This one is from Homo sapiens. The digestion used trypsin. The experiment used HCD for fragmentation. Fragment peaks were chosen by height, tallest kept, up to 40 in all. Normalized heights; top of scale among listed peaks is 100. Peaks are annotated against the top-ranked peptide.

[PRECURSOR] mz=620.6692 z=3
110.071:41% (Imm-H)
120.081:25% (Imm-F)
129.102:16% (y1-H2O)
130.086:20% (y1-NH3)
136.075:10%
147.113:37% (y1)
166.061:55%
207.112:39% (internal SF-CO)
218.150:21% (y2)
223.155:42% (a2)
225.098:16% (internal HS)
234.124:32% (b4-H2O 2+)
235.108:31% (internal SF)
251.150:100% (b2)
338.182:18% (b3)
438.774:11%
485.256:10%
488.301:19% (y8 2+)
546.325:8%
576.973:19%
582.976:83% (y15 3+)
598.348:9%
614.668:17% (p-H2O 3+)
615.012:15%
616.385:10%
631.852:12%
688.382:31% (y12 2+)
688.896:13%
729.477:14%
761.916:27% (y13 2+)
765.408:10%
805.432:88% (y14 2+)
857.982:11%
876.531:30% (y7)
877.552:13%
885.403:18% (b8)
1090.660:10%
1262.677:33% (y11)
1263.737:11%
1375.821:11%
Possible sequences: {"LHSFLGDDVFLRELAK": 0.99}
Formula: C86H134N22O24
Mass error: -4.5 ppm
Matched intensity: 76%
Organism: Homo sapiens
Residues whose order the peaks leave open: G6-D8, F10-L14